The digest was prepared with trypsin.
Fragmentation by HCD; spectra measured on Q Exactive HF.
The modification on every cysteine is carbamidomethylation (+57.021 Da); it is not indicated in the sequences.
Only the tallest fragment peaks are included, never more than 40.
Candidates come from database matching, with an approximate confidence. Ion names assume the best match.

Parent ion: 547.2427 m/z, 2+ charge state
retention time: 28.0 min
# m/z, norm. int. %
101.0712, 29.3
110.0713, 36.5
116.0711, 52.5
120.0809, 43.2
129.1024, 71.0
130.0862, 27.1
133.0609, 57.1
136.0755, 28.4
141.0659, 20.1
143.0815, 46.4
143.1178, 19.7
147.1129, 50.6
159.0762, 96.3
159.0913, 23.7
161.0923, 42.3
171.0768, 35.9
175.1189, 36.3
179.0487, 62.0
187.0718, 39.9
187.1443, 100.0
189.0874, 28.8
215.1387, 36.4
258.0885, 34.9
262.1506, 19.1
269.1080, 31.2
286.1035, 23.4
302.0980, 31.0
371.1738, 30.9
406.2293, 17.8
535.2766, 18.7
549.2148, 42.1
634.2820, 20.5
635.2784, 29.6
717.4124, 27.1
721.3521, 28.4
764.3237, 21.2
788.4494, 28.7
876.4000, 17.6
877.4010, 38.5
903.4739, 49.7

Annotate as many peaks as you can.
* 147.11 = y1 +K
* 406.23 = y4 +ATS
* 535.28 = y5 +E
* 721.35 = y6 +W
* 187.07 = b2 +DA
* 302.10 = b3 +D
* 129.10 = y1-H2O
* 130.09 = y1-NH3
* 159.08 = a2
* 159.09 = Imm-W

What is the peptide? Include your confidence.
  DADAWEATSK [0.99]

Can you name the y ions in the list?
y1, y4, y5 and y6.